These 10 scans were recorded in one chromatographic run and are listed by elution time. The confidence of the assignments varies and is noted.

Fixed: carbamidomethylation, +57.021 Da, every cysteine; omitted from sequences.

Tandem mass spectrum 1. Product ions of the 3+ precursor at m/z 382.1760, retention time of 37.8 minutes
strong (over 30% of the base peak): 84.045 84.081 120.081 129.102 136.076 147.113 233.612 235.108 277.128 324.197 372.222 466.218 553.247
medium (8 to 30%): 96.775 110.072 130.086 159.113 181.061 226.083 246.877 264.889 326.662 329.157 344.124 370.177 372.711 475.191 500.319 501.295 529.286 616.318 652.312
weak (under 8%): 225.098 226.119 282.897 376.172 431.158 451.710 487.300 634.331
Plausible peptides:
1. QNYSVSHN[Ammonia-loss]GR 70%
2. none of these 30%
Neutral mass: 1143.506 Da
Peaks accounted for: 84.045 [imm Q-NH3], 110.072 [imm H], 136.076 [imm Y], 225.098 [b2-H2O], 226.083 [b2-NH3], 233.612 [y4²⁺], 277.128 [y5²⁺], 326.662 [y6²⁺], 329.157 [y3], 370.177 [y7²⁺], 376.172 [precursor-H2O³⁺], 451.710 [y8²⁺], 466.218 [y4], 475.191 [b4-H2O], 553.247 [y5], 652.312 [y6]

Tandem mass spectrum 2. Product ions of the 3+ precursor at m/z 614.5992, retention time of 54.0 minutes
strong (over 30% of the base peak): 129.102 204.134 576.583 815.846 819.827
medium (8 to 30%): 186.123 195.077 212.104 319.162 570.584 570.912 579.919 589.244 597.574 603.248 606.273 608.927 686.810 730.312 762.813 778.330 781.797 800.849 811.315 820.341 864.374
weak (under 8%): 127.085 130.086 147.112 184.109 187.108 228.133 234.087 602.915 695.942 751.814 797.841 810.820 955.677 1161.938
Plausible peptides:
1. NPGNSSPITSESNTVDGK + a calcium ion in place of two protons (+37.947 Da) (site open) 40%
2. none of these 60%
Neutral mass: 1840.776 Da
Peaks accounted for: 129.102 [y1-H2O], 130.086 [y1-NH3], 147.112 [y1], 184.109 [a2], 186.123 [y2-H2O], 187.108 [y2-NH3], 195.077 [b2-NH3], 204.134 [y2], 212.104 [b2], 319.162 [y3], 576.583 [y17³⁺], 608.927 [precursor-NH3³⁺], 730.312 [y14²⁺], 778.330 [y15-H2O²⁺], 815.846 [y16²⁺], 864.374 [y17²⁺]

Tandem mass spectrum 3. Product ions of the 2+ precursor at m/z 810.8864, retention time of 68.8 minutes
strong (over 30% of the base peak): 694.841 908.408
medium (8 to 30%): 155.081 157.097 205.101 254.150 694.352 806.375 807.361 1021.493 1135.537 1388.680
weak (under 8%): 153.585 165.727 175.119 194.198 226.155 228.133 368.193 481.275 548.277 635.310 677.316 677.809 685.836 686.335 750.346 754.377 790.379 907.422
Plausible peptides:
1. TMPGVNLTGN[Deamidated]STSGQR 98%
Mass error: +0.6 ppm; From protein: Ferrienterobactin receptor (fepA, P05825); Neutral mass: 1619.758 Da
Peaks accounted for: 155.081 [internal PG], 157.097 [internal GV], 175.119 [y1], 205.101 [a2], 228.133 [internal NL], 254.150 [internal PGV], 368.193 [internal PGVN], 481.275 [internal PGVNL], 548.277 [y5], 635.310 [y6], 685.836 [y14-H2O²⁺], 686.335 [y14-NH3²⁺], 694.841 [y14²⁺], 750.346 [y7], 807.361 [y8], 908.408 [y9], 1021.493 [y10], 1135.537 [y11], 1388.680 [y14]

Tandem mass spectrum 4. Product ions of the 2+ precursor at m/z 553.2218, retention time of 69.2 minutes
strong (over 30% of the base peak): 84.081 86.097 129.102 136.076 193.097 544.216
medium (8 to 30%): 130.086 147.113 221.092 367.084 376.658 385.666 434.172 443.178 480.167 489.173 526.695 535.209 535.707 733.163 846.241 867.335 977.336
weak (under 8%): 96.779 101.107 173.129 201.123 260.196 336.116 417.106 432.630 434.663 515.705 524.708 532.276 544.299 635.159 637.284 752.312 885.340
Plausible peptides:
1. GYDDEDILK and a calcium ion in place of two protons (+37.947 Da), position not fixed by the fragments 90%
From protein: Outer membrane porin C (ompC, P06996); Neutral mass: 1104.429 Da
Peaks accounted for: 84.081 [imm K-NH3], 86.097 [imm L/I], 101.107 [imm K], 129.102 [y1-H2O], 130.086 [y1-NH3], 136.076 [imm Y], 147.113 [y1], 193.097 [a2], 221.092 [b2], 260.196 [y2], 336.116 [b3], 376.658 [y6-H2O²⁺], 385.666 [y6²⁺], 434.172 [y7-H2O²⁺], 434.663 [y7-NH3²⁺], 443.178 [y7²⁺], 515.705 [y8-H2O²⁺], 524.708 [y8²⁺], 544.216 [precursor-H2O²⁺], 733.163 [b6], 752.312 [y6-H2O], 846.241 [b7], 867.335 [y7-H2O], 885.340 [y7]

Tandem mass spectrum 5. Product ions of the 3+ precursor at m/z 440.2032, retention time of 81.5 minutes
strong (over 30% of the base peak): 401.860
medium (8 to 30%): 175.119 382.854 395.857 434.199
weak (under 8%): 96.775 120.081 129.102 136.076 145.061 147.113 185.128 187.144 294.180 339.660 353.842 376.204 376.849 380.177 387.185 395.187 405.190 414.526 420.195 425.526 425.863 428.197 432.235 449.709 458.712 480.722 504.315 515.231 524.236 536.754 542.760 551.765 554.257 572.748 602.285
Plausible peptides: no peptide assigned
Neutral mass: 1317.588 Da

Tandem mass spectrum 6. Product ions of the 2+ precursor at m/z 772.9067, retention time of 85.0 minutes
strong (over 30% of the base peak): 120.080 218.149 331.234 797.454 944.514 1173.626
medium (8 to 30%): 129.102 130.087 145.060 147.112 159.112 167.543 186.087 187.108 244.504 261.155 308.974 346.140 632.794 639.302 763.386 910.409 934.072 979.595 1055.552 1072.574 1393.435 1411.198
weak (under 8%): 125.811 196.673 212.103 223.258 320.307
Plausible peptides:
1. VSGQTQFN[Ammonia-loss]GVNVLAK 35%
2. VSGQTQFNGVN[Ammonia-loss]VLAK 35%
3. none of these 30%
Neutral mass: 1543.799 Da
Peaks accounted for (best match): 120.080 [imm F], 129.102 [y1-H2O], 130.087 [y1-NH3], 145.060 [internal SG], 147.112 [y1], 159.112 [a2], 186.087 [internal GQ], 187.108 [b2], 218.149 [y2], 331.234 [y3], 797.454 [y8], 944.514 [y9], 1055.552 [y10-NH3], 1072.574 [y10], 1173.626 [y11]

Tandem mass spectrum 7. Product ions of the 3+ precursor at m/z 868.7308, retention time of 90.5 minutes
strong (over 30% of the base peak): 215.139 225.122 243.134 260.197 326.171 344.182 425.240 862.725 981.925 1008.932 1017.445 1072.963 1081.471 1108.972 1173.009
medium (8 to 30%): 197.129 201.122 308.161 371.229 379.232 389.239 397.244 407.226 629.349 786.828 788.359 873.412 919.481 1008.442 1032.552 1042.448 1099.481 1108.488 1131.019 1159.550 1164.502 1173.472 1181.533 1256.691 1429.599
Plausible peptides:
1. ELTVQATTGTNSESDLSSIQDEIK, carrying a calcium ion in place of two protons (+37.947 Da) at an undetermined site 40%
2. none of these 60%
Neutral mass: 2603.171 Da
Peaks accounted for: 201.122 [internal TV], 215.139 [a2], 225.122 [b2-H2O], 243.134 [b2], 260.197 [y2], 326.171 [b3-H2O], 344.182 [b3], 371.229 [y3-H2O], 389.239 [y3], 425.240 [b4-H2O], 862.725 [precursor-H2O³⁺], 919.481 [y8], 981.925 [y18²⁺], 1008.442 [y19-H2O²⁺], 1008.932 [y19-NH3²⁺], 1017.445 [y19²⁺], 1032.552 [y9], 1072.963 [y20-NH3²⁺], 1081.471 [y20²⁺], 1131.019 [y21²⁺], 1173.009 [y22-NH3²⁺], 1181.533 [y22²⁺]

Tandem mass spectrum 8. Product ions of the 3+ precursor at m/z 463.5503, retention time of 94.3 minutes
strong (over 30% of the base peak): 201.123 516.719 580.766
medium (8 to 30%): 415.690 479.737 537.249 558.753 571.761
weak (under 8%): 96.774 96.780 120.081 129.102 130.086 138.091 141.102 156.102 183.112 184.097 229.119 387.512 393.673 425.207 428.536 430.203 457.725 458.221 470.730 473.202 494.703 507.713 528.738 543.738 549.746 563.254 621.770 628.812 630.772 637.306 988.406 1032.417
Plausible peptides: not identified
Neutral mass: 1387.629 Da

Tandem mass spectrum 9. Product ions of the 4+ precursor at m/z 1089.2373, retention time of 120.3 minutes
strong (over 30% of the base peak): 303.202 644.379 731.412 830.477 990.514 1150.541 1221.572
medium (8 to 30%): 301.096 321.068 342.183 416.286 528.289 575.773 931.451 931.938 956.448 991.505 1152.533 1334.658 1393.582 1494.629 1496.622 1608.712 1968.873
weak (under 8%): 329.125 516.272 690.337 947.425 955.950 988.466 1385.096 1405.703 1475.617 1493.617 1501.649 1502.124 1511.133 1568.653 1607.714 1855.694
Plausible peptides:
1. VSIDTSSLQYEN[Deamidated]DDLMRPDFNNDDYAIACCVSPMIVGK 55%
2. VSIDTSSLQYENDDLMRPDFNN[Deamidated]DDYAIACCVSPMIVGK 15%
3. VSIDTSSLQYENDDLMRPDFN[Deamidated]NDDYAIACCVSPMIVGK 15%
4. none of these 15%
From protein: Formate acetyltransferase 1 (pflB, P09373); Neutral mass: 4352.920 Da
Peaks accounted for (best match): 303.202 [y3], 321.068 [internal CC], 342.183 [internal PMI], 416.286 [y4], 516.272 [b5], 575.773 [y10²⁺], 644.379 [y6], 690.337 [b7], 731.412 [y7], 830.477 [y8], 990.514 [y9], 1150.541 [y10], 1221.572 [y11], 1334.658 [y12], 1393.582 [b24²⁺], 1405.703 [y13], 1501.649 [b26-H2O²⁺], 1502.124 [b26-NH3²⁺], 1568.653 [b14], 1968.873 [b17]

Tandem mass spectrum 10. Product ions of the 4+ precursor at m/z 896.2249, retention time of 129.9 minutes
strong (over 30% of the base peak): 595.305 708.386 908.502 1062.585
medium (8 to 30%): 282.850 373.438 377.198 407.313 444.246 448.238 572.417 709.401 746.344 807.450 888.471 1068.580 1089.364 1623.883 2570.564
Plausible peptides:
1. KLYPNVDFYSGIILKAMGIPSSMFTVIFAMAR selected as M+1 90%
From protein: Citrate synthase (gltA, P0ABH7); Neutral mass: 3580.870 Da (M+1 peak)
Peaks accounted for: 377.198 [y3], 448.238 [y4], 595.305 [y5], 708.386 [y6], 807.450 [y7], 908.502 [y8], 1062.585 [b19²⁺], 1623.883 [b14]

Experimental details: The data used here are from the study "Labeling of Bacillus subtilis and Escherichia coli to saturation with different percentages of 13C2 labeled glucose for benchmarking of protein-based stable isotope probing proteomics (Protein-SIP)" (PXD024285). Species listed for the study: Escherichia coli and Bacillus subtilis subsp. subtilis 6051-HGW. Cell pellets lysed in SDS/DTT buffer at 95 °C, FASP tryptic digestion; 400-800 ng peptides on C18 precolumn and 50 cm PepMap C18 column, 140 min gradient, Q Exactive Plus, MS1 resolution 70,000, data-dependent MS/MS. Sample details: strain: K12; material: cells; medium: M9 minimal medium with glucose; treatment: glucose-2-13C labeling; dose: 0% 13C2 glucose (natural abundance). The digest was prepared with trypsin. Precursors were fragmented using HCD; instrument: Q Exactive Plus.